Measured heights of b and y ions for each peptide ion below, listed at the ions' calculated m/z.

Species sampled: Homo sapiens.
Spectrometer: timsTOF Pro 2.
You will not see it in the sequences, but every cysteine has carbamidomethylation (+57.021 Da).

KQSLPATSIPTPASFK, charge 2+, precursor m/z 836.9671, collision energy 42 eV
#1 {1216.657, 100%} (y12)
#2 {1124.631, 61%} (b11)
#3 {947.520, 70%} (y9)
#4 {926.531, 35%} (b9)
#5 {747.404, 97%} (y7)
#6 {726.414, 73%} (b7)
#7 {549.303, 42%} (y5)
#8 {457.277, 85%} (b4)

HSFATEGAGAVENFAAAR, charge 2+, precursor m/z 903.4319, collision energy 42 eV
#1 {1631.745, 7%} (b17)
#2 {1581.766, 39%} (y16)
#3 {1560.708, 55%} (b16)
#4 {1434.697, 26%} (y15)
#5 {1363.660, 41%} (y14)
#6 {1262.612, 36%} (y13)
#7 {1157.522, 8%} (b12)
#8 {1133.570, 37%} (y12)
#9 {1076.548, 59%} (y11)
#10 {1028.480, 45%} (b11)
#11 {1005.511, 33%} (y10)
#12 {948.490, 25%} (y9)
#13 {929.411, 44%} (b10)
#14 {877.453, 64%} (y8)
#15 {801.353, 97%} (b8)
#16 {778.384, 9%} (y7)
#17 {730.315, 55%} (b7)
#18 {673.294, 91%} (b6)
#19 {649.342, 40%} (y6)
#20 {544.251, 41%} (b5)
#21 {535.299, 63%} (y5)
#22 {443.204, 100%} (b4)
#23 {388.230, 65%} (y4)
#24 {372.167, 91%} (b3)
#25 {317.193, 86%} (y3)
#26 {225.098, 72%} (b2)

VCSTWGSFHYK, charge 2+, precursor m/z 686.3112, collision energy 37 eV
#1 {1272.547, 23%} (y10)
#2 {1112.516, 100%} (y9)
#3 {1025.484, 63%} (y8)
#4 {924.436, 47%} (y7)
#5 {738.357, 49%} (y6)
#6 {681.336, 69%} (y5)
#7 {594.303, 46%} (y4)
#8 {447.235, 6%} (y3)
#9 {310.176, 49%} (y2)

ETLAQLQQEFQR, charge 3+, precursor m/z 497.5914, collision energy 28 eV
#1 {1041.521, 17%} (b9)
#2 {948.490, 50%} (y7)
#3 {835.406, 85%} (y6)
#4 {784.420, 31%} (b7)
#5 {707.347, 79%} (y5)
#6 {656.361, 29%} (b6)
#7 {579.289, 97%} (y4)
#8 {543.277, 80%} (b5)
#9 {450.246, 100%} (y3)
#10 {418.206, 40%} (y6^2)
#11 {415.219, 33%} (b4)
#12 {344.182, 29%} (b3)
#13 {303.178, 43%} (y2)

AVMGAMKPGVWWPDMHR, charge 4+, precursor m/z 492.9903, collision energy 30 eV
#1 {1280.599, 26%} (y10)
#2 {841.377, 12%} (y6)
#3 {704.851, 19%} (y11^2)
#4 {655.298, 100%} (y5)
#5 {558.245, 18%} (y4)
#6 {443.218, 39%} (y3)
#7 {430.212, 37%} (b5)
#8 {421.192, 15%} (y6^2)
#9 {312.178, 21%} (y2)

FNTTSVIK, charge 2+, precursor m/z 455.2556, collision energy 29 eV
#1 {762.436, 100%} (y7)
#2 {648.393, 25%} (y6)
#3 {551.246, 35%} (b5)
#4 {547.345, 41%} (y5)
#5 {446.297, 45%} (y4)
#6 {359.265, 24%} (y3)
#7 {260.197, 27%} (y2)

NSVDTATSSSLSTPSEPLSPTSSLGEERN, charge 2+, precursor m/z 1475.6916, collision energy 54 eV
#1 {1602.761, 10%} (y15)
#2 {1435.655, 52%} (b15)
#3 {1386.686, 28%} (y13)
#4 {1251.570, 12%} (b13)
#5 {1150.522, 76%} (b12)
#6 {1089.517, 67%} (y10)
#7 {1063.490, 62%} (b11)
#8 {804.385, 60%} (y7)
#9 {776.342, 91%} (b8)
#10 {689.310, 10%} (b7)
#11 {604.269, 52%} (y5)
#12 {588.262, 100%} (b6)

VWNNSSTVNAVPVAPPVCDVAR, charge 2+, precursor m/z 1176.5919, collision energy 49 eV
#1 {1180.614, 64%} (y11)
#2 {1172.569, 39%} (b11)
#3 {1073.501, 17%} (b10)
#4 {984.493, 11%} (y9)
#5 {913.456, 100%} (y8)
#6 {888.421, 60%} (b8)
#7 {601.273, 37%} (b5)

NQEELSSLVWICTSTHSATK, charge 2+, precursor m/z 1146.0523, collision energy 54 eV
#1 {1503.762, 34%} (y13)
#2 {1390.678, 45%} (y12)
#3 {1291.610, 64%} (y11)
#4 {1186.574, 58%} (b10)
#5 {1105.531, 100%} (y10)
#6 {1000.495, 55%} (b9)
#7 {992.447, 60%} (y9)
#8 {901.426, 9%} (b8)
#9 {832.416, 77%} (y8)
#10 {788.342, 49%} (b7)
#11 {731.368, 43%} (y7)
#12 {701.310, 83%} (b6)
#13 {644.336, 57%} (y6)
#14 {614.278, 63%} (b5)
#15 {543.289, 58%} (y5)
#16 {406.230, 69%} (y4)
#17 {372.151, 100%} (b3)
#18 {319.198, 53%} (y3)